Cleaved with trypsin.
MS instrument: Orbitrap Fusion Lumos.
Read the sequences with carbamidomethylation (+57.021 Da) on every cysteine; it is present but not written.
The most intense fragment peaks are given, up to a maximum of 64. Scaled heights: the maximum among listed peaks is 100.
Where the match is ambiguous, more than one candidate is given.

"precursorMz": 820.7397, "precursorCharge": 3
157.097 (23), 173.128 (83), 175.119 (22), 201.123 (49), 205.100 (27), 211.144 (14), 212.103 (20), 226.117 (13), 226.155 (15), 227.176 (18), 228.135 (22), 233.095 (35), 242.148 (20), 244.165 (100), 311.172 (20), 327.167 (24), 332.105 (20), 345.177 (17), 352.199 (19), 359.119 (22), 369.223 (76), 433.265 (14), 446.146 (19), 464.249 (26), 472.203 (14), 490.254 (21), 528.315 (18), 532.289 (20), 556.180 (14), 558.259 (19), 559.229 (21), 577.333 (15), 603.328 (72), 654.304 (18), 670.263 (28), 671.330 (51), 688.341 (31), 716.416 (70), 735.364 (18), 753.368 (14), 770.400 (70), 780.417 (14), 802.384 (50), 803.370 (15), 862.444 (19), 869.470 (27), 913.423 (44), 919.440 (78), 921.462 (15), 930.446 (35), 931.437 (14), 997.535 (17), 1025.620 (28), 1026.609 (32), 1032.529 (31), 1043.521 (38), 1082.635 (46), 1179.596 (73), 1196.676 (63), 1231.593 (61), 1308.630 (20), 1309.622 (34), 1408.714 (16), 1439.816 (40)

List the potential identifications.
AKDENIVVQTMGMLQNCGNLPK
P(correct): 0.99
Alternative assignments: n/a

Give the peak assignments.
244.165	y(2)+
528.315	y(5)+
688.341	y(6)+
802.384	y(7)+
930.446	y(8)+
1043.521	y(9)+
1231.593	y(11)+
558.259	b(5)+
671.330	b(6)+
770.400	b(7)+
869.470	b(8)+
997.535	b(9)+
226.155	y(2)-H2O+
913.423	y(8)-NH3+
654.304	b(6)-NH3+
327.167	b(6)-H2O++
753.368	b(7)-NH3+
359.119	internal DEN
446.146	internal NCGN
472.203	internal DENI
Likely interfering peptide: TVSGVNGPLVILDEVK, 2+, precursor 820.47. Ions: b(2)+ 201.123, b(4)+ 345.177, y(6)+ 716.416, y(9)+ 1025.620, y(14)+ 1439.816